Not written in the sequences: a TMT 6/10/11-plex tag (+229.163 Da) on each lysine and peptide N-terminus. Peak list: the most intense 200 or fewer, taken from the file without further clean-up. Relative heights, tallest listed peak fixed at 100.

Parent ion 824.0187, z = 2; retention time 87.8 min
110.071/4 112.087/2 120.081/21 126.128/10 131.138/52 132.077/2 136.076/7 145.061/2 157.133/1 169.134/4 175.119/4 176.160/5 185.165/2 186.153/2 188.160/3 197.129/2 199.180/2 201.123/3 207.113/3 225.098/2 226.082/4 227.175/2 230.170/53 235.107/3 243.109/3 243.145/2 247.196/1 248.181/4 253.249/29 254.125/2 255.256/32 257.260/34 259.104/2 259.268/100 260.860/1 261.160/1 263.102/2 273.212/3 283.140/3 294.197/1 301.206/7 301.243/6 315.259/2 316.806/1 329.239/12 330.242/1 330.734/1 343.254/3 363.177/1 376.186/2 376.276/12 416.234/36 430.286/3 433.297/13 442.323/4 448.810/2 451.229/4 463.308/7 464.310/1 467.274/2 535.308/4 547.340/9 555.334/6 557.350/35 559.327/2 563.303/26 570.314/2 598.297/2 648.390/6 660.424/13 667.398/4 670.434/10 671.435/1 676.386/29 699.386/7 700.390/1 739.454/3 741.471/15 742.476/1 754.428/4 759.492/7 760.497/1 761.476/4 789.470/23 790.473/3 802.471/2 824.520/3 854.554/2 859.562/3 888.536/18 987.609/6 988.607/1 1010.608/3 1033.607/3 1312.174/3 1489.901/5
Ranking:
* ADFILVVLNGK - 99%
Formula: C72[13C]8H133N15[15N]2O19
Calculated monoisotopic mass: 1646.0173 Da
Error: +3.4 ppm
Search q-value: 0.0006
Protein: Vicilin 47k (vc-2, D3VNE2)
Protein positions: 89-99
Protein's organism: Pisum sativum
Cleavage: one end was not made by the enzyme
Order not fixed by the main ion series: none
Interpreted peaks: 120.081 = immonium F, 126.128 = reporter, 131.138 = reporter, 230.170 = intact tag, 273.212 = a1, 301.206 = b1, 376.186 = internal-DFI, 376.276 = y1, 416.234 = b2, 433.297 = y2, 535.308 = a3, 547.340 = y3, 563.303 = b3, 648.390 = a4, 660.424 = y4, 676.386 = b4, 759.492 = y5, 760.497 = y5 iso1, 761.476 = a5, 789.470 = b5, 790.473 = b5 iso1, 888.536 = b6, 987.609 = b7, 988.607 = b7 iso1

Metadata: organism=Lathyrus oleraceus subsp. oleraceus. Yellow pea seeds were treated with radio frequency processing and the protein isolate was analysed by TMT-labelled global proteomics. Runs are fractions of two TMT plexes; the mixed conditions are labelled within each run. Sample conditions: material: seed protein isolate. The protein sample was treated with trypsin for digestion. The mass spectrometer used for acquisition was Q Exactive.